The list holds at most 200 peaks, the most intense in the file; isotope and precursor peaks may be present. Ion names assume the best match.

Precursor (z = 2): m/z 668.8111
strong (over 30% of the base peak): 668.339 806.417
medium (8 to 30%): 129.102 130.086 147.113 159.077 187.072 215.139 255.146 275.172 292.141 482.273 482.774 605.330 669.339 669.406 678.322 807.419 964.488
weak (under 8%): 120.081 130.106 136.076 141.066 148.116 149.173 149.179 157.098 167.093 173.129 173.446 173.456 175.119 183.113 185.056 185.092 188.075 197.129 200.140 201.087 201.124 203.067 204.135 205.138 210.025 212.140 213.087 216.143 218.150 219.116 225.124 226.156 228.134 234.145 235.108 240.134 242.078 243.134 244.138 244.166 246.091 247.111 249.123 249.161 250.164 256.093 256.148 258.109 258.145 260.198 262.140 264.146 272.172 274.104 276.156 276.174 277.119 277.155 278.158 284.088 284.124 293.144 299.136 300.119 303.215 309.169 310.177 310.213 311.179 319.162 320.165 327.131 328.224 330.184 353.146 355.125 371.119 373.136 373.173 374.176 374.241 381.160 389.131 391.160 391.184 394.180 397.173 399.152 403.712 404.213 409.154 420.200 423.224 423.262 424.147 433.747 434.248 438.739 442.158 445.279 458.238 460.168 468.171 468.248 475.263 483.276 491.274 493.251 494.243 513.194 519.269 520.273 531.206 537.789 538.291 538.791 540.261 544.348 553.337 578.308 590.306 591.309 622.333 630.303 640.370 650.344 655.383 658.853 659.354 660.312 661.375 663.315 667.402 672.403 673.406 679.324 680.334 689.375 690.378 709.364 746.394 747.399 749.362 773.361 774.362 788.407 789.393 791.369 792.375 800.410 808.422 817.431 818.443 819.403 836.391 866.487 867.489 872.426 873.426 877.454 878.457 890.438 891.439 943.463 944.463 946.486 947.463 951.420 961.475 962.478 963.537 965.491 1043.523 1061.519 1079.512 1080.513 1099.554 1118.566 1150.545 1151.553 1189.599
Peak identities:
ion	m/z
y1 +K	147.113
y2 +R	303.215
y4 +GD	475.263
y5 +F	622.333
y6 +S	709.364
y7 +P	806.417
y7 2+	403.712
y8 +A	877.454
y9 +S	964.488
y10 +D	1079.512
y10 2+	540.261
y11 +A	1150.545
b2 +DA	187.072
b3 +A	258.109
b4 +D	373.136
b5 +S	460.168
b6 +A	531.206
y1-H2O	129.102
y1-NH3	130.086
y4-NH3	458.238
y7-H2O	788.407
y7-NH3	789.393
y9-NH3	947.463
b4-H2O	355.125
b5-H2O	442.158
b6-H2O	513.194
a2	159.077
int ADS-H2O	256.093
int ADS	274.104
int PSFGDR	660.312
imm F	120.081
y1-H2O M+1	130.106
y1 M+1	148.116
b2 M+1	188.075
y7 2+ M+1	404.213
y7 M+1	807.419
y7 M+2	808.422
y8 M+1	878.457
y9 M+1	965.491
y10 M+1	1080.513
y11 M+1	1151.553
Possible sequences:
1. DAADSAPSFGDRK | 0.99
Modifications: none | Monoisotopic mass: 1335.6055 Da | Precursor error: +1.6 ppm | Intensity explained: 31% | Bond coverage: 10 of 12 | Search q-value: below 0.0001 | Organism: Fusobacterium nucleatum | Neutral mass: 1335.608 Da

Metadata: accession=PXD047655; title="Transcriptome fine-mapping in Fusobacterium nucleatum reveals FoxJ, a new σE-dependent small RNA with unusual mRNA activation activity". The biological source of the sample is Fusobacterium nucleatum subsp. nucleatum ATCC 23726. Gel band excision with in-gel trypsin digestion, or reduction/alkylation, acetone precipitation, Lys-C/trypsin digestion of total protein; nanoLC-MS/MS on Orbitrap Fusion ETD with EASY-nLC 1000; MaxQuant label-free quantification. Digestion of the proteins employed trypsin. Fragmentation: HCD; instrument: Orbitrap Fusion.